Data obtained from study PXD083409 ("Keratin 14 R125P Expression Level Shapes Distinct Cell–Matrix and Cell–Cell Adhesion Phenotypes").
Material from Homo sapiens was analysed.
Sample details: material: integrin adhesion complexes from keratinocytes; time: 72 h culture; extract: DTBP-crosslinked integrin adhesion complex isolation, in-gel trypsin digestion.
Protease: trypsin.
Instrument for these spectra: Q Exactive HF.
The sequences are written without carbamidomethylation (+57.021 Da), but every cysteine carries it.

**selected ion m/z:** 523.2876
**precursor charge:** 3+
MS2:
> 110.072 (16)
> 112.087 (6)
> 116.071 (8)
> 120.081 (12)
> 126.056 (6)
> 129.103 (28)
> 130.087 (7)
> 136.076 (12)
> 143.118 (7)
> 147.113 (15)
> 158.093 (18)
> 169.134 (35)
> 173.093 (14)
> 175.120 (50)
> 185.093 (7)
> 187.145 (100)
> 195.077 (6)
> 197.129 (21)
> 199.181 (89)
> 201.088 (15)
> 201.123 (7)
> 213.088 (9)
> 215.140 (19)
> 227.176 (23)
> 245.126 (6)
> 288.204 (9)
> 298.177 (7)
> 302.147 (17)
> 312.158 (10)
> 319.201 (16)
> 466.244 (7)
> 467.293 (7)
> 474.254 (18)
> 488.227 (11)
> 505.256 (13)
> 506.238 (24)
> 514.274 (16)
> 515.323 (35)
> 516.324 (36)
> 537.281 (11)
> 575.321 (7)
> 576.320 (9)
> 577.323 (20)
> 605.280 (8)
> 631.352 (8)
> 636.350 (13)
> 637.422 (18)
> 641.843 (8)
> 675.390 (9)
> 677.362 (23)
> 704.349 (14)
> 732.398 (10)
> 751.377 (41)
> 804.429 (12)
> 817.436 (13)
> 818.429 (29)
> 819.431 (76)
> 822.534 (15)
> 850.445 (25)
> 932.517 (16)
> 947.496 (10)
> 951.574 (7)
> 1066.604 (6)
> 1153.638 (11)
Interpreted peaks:
ion	m/z
y1	175.120
y2	288.204
y5	637.422
y7	822.534
y8	951.574
y9	1066.604
y10	1153.638
y10^2+	577.323
y11^2+	641.843
y12^2+	677.362
b2	215.140
y1-NH3	158.093
b2-H2O	197.129
a2	187.145
H immonium	110.072
R-NH3 immonium	112.087
First choice: TLAESDEGKLHVLR
Conf.: almost certain
Modified residues: none; Intensity explained: 29%; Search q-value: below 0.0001; Protein match: Nuclear cap-binding protein subunit 1 (NCBP1, Q09161); Organism: Homo sapiens; Observed mass: 1566.841 Da